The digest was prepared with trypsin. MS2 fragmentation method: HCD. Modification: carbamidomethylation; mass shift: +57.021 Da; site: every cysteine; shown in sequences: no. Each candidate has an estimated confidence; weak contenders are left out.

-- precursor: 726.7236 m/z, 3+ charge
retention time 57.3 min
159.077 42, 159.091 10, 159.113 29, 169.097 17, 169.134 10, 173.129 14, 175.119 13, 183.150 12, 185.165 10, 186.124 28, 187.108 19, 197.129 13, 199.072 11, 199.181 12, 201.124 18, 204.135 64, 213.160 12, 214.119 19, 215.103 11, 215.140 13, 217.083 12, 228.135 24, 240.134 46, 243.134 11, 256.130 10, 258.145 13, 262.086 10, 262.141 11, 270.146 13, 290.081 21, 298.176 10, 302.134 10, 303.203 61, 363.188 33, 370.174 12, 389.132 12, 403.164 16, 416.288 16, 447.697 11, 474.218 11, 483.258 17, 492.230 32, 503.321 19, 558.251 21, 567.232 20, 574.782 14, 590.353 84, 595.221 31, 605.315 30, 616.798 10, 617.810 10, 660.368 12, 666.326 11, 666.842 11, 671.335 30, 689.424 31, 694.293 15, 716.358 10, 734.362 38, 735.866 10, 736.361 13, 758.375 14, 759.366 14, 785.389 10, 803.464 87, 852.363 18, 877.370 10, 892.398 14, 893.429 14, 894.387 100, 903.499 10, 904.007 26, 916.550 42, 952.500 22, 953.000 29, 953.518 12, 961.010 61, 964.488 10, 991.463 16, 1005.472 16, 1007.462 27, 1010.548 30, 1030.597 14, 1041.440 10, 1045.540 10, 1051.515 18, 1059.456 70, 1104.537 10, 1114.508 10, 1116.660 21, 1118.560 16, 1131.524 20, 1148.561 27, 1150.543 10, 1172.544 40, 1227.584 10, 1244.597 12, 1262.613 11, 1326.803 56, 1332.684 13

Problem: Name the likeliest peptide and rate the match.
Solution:
1. ASVDNNNHPLSIINVSSIVGK (very high, 99%)

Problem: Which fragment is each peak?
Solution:
159.077 b2
186.124 y2-18
187.108 y2-17
204.135 y2
240.134 b3-18
258.145 b3
298.176 int. PLS
302.134 int. SVD
303.203 y3
416.288 y4
503.321 y5
590.353 y6
689.424 y7
803.464 y8
852.363 b8
903.499 y17^2+
916.550 y9
952.500 y18-17^2+
953.000 y18-17^2+ 13C
961.010 y18^2+
1010.548 y19^2+
1045.540 y20-17^2+
1116.660 y11
1131.524 b11-18
1244.597 b12-18
1262.613 b12
1326.803 y13

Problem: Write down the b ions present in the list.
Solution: b2, b3, b8 and b12.

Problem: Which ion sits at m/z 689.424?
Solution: The annotation at m/z 689.424 is y7, which stands for the last 7 residues (VSSIVGK), charge 1+.

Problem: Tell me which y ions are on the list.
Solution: y2, y3, y4, y5, y6, y7, y8, y9, y11, y13, y17, y18 and y19.

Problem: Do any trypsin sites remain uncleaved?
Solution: The peptide contains none.